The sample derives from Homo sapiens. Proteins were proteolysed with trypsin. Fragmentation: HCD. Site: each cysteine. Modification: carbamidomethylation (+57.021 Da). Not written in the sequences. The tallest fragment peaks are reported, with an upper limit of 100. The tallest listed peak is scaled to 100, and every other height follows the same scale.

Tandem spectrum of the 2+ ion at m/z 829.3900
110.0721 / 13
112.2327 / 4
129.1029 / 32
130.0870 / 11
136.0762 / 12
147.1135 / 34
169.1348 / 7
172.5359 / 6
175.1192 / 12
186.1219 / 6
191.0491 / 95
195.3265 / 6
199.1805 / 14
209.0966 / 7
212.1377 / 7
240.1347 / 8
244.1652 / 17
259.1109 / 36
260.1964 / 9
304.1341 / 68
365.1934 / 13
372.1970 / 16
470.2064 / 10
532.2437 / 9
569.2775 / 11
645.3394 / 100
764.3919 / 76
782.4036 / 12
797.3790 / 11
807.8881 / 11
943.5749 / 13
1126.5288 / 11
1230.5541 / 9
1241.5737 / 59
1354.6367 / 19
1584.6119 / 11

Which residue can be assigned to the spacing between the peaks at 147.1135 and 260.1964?
It works out to 113.0829, which fits leucine or isoleucine (L/I) (residue mass 113.0841).

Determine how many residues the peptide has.
13 amino acid residues.

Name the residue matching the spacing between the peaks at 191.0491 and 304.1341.
The distance between the peaks is 113.0850, which fits the residue mass of leucine or isoleucine (L/I), 113.0841.

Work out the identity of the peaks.
mz,ion
110.0721,imm H
129.1029,y1-H2O
130.0870,y1-NH3
147.1135,y1
191.0491,b1
240.1347,b2-CH4SO
260.1964,y2
304.1341,b2
532.2437,b4
645.3394,y5
782.4036,y6
1126.5288,y9
1241.5737,y10
1354.6367,y11

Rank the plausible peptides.
- (carb)-M(ox)LLDSEQHPCQLK [0.99]

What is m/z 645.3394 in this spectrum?
The identity of the m/z 645.3394 peak is y5: the last 5 residues (PCQLK), charge 1+.